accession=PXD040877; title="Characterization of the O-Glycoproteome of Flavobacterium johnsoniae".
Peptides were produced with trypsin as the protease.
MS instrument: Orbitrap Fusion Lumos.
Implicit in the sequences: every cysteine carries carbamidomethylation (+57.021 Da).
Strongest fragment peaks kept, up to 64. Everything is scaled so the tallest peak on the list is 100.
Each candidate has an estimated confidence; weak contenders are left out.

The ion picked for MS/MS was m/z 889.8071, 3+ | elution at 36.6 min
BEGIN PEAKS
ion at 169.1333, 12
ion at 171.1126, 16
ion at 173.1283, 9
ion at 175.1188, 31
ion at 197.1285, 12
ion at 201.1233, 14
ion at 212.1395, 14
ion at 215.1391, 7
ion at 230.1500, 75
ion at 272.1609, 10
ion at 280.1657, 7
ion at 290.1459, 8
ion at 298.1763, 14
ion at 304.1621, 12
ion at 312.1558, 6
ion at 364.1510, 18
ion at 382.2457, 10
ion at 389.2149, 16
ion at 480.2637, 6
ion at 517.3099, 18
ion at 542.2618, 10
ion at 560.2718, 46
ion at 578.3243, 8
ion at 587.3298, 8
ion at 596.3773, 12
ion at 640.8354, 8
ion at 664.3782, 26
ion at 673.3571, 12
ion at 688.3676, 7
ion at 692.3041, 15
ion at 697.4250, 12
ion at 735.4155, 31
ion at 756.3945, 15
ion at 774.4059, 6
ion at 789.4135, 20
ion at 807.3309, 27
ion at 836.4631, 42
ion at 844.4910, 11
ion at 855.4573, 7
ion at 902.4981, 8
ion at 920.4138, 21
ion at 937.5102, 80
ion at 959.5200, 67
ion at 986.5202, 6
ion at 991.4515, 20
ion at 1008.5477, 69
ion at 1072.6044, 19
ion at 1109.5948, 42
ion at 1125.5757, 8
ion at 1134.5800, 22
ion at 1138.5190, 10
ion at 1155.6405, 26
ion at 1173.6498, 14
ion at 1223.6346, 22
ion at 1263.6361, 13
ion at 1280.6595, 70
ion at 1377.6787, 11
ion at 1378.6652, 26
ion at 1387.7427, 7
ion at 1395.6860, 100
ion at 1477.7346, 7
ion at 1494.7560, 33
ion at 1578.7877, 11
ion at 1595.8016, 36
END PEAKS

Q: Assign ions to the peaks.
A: PV-28 internal = 169.1333, b2 = 171.1126, VT-28 internal = 173.1283, y1 = 175.1188, PV internal = 197.1285, VT internal = 201.1233, TK-18 internal = 212.1395, IT internal = 215.1391, TK internal = 230.1500, b3 = 272.1609, PVT-18 internal = 280.1657, y2 = 290.1459, PVT internal = 298.1763, TFD internal = 364.1510, b4-18 = 382.2457, y3 = 389.2149, b9(2+) = 480.2637, y4 = 517.3099, PVTFD internal = 560.2718, b11-18(2+) = 578.3243, b11(2+) = 587.3298, b6 = 596.3773, y12(2+) = 640.8354, y5 = 664.3782, PVTFDI internal = 673.3571, b7 = 697.4250, y6 = 735.4155, y7 = 836.4631, b8 = 844.4910, y8 = 937.5102, b9 = 959.5200, y9 = 1008.5477, b10 = 1072.6044, y10 = 1109.5948, y21-18(2+) = 1125.5757, y21(2+) = 1134.5800, b11-18 = 1155.6405, b11 = 1173.6498, y11 = 1223.6346, y12-17 = 1263.6361, y12 = 1280.6595, y13-18 = 1377.6787, y13-17 = 1378.6652, b13 = 1387.7427, y13 = 1395.6860, y14-17 = 1477.7346, y14 = 1494.7560, y15-17 = 1578.7877, y15 = 1595.8016

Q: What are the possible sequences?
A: GITKPVTFDITVN(+0.98)GNTATTAFKVDR (secure, 99%)

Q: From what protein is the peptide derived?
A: Lipid/polyisoprenoid-binding YceI-like domain-containing protein (Fjoh_4888, A5FA81), residues 131 to 155.

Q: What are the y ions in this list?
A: y1, y2, y3, y4, y5, y6, y7, y8, y9, y10, y11, y12, y13, y14, y15 and y21.